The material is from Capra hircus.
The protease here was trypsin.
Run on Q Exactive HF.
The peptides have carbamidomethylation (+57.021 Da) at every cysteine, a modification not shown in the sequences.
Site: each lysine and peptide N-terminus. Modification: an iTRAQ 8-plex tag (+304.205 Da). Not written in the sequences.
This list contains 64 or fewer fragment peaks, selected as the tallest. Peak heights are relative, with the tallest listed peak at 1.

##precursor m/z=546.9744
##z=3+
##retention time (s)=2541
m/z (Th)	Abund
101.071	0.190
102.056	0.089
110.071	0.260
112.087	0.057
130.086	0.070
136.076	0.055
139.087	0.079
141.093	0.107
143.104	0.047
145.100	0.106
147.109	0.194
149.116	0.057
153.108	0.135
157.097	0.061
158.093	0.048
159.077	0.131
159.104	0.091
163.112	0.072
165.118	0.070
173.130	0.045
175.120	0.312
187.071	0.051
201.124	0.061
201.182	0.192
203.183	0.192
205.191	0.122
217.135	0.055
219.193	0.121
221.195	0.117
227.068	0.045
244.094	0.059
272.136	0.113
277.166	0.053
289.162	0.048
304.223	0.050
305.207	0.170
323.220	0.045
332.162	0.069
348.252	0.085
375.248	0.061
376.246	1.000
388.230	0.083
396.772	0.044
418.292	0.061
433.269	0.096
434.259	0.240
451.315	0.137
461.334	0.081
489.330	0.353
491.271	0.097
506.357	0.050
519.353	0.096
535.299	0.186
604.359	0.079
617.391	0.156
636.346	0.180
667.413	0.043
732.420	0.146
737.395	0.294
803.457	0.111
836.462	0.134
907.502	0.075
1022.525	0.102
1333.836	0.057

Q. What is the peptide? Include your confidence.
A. ALQN(deam)AVTTFVNR (confidence 0.99)

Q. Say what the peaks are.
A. 376.246 is b1+, 489.330 is b2+, 175.120 is y1+, 737.395 is y6+, 101.071 is immonium Q, 535.299 is y4+, 636.346 is y5+, 617.391 is b3+, 732.420 is b4+, 836.462 is y7+, 159.077 is int N(deam)A-CO, 272.136 is y2-NH3+, 803.457 is b5+, 1022.525 is y9+, 348.252 is a1+, 388.230 is y3+, 461.334 is a2+, 907.502 is y8+, 201.124 is int VT, 244.094 is int QN(deam), 112.087 is immonium R-NH3, 187.071 is int N(deam)A, 158.093 is y1-NH3+, 289.162 is y2+, 173.130 is int VT-CO

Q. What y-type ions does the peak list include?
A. y1, y2, y3, y4, y5, y6, y7, y8 and y9.

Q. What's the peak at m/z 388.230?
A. That's y3+ at m/z 388.230, in other words the last 3 residues (VNR), charge 1+.

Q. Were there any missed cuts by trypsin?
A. No.